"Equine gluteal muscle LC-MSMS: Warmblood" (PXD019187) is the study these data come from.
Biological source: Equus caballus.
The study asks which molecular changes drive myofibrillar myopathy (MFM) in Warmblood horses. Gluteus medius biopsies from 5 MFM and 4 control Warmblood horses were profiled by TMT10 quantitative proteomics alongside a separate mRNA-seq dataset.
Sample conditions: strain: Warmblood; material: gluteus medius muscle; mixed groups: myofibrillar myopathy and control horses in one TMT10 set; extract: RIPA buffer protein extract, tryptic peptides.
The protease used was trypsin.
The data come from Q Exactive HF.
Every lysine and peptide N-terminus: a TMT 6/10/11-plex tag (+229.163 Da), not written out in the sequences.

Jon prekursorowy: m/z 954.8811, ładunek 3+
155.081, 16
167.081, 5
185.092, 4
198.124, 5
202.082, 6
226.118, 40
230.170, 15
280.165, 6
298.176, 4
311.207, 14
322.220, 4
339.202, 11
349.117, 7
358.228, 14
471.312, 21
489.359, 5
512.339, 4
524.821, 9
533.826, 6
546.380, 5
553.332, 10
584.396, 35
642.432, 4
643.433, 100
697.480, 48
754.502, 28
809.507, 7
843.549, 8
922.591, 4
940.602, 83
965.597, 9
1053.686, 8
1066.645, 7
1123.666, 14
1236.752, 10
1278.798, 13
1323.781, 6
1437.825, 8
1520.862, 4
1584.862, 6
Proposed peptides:
1. QILLGPNTGLSGGM[Oxidation]PGALPSLPGKL: 99%
Modifications: oxidation on M14
Formula: C123[13C]8H222N30[15N]2O36S
Calculated mass: 2861.6454 Da
Matched intensity: 92%
Bond coverage: 18 of 24
Precursor neutral mass: 2861.621 Da
Fragment assignments: int GP at 155.081 | int PS-H2O at 167.081 | int PS at 185.092 | int SGG at 202.082 | int PGA at 226.118 | intact tag at 230.170 | int LPS-H2O at 280.165 | int LPS at 298.176 | y_4++ at 322.220 | int PGAL at 339.202 | int SGGM[Oxidation] at 349.117 | b_1+ at 358.228 | b_2+ at 471.312 | y_2+ at 489.359 | int PGK at 512.339 | y_3+ at 546.380 | b_3+ at 584.396 | y_4+ at 643.433 | b_4+ at 697.480 | b_5+ at 754.502 | int PSLPGK at 809.507 | y_6+ at 843.549 | y_7-H2O+ at 922.591 | y_7+ at 940.602 | b_7+ at 965.597 | y_8+ at 1053.686 | b_8+ at 1066.645 | b_9+ at 1123.666 | b_10+ at 1236.752 | y_11+ at 1278.798 | b_11+ at 1323.781 | b_13+ at 1437.825 | b_14-CH4SO+ at 1520.862 | b_14+ at 1584.862